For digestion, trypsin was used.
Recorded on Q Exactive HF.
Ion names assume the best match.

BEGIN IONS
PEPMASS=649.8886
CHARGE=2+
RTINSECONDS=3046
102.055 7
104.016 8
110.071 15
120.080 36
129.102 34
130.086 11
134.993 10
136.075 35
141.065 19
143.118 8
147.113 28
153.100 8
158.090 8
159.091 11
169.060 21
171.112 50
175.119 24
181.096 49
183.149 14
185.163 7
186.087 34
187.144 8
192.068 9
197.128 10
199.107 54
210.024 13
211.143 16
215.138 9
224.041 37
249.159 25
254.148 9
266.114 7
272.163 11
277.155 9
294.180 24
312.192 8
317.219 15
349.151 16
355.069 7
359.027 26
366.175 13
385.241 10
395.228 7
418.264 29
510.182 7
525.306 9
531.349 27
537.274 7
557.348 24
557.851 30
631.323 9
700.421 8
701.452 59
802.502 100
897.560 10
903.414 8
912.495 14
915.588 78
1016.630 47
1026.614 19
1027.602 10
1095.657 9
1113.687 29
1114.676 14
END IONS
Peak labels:
147.113: y1 +K
317.219: y3 +GL
418.264: y4 +T
531.349: y5 +L
701.452: y7 +GI
802.502: y8 +T
915.588: y9 +L
1016.630: y10 +T
1113.687: y11 +P
557.348: y11(2+)
186.087: b2 +AN
129.102: y1-18
130.086: y1-17
169.060: b2-17
266.114: b3-17
366.175: b4-18
158.090: a2
143.118: internal GI-28
171.112: internal GI
181.096: internal PT-18
187.144: internal TL-28
197.128: internal TL-18
199.107: internal PT
215.138: internal TL
294.180: internal PTL-18
312.192: internal PTL
385.241: internal LTGI
557.851: y11(2+) M+1
Potential peptides:
1) ANPTLTGILTGLK, probability 0.99
Modified residues: none
Intensity explained: 62%
Cleavages seen: 9 of 12
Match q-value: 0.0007
Neutral mass: 1297.763 Da